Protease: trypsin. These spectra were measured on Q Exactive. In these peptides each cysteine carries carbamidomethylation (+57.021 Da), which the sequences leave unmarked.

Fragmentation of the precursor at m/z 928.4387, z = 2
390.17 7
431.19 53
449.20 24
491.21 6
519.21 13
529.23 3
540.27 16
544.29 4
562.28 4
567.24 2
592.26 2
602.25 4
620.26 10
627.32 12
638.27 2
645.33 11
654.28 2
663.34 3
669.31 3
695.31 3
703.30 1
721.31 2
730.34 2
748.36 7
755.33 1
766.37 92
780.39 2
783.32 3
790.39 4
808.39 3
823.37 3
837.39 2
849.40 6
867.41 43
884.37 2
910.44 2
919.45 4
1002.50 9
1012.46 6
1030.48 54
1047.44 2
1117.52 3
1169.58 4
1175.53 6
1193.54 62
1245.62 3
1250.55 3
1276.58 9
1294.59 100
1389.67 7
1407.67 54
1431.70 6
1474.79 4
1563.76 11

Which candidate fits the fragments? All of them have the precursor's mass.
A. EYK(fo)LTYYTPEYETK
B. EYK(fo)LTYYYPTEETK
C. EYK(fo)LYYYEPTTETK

EYK(fo)LTYYTPEYETK, listed as A. Matches among the b and y ions: 11 for A, 9 for B and 5 for C.

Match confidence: fairly confident, 90%
Peak identities: 540.27 is y4; 669.31 is y5; 766.37 is y6; 867.41 is y7; 1030.48 is y8; 1193.54 is y9; 1294.59 is y10; 1407.67 is y11; 1563.76 is y12; 449.20 is b3; 663.34 is b5; 748.36 is y6-H2O; 849.40 is y7-H2O; 1012.46 is y8-H2O; 1175.53 is y9-H2O; 1276.58 is y10-H2O; 1389.67 is y11-H2O; 431.19 is b3-H2O; 645.33 is b5-H2O; 808.39 is b6-H2O; 390.17 is int. PEY; 491.21 is int. YTPE; 519.21 is int. PEYE; 529.23 is int. TYYT; 620.26 is int. PEYET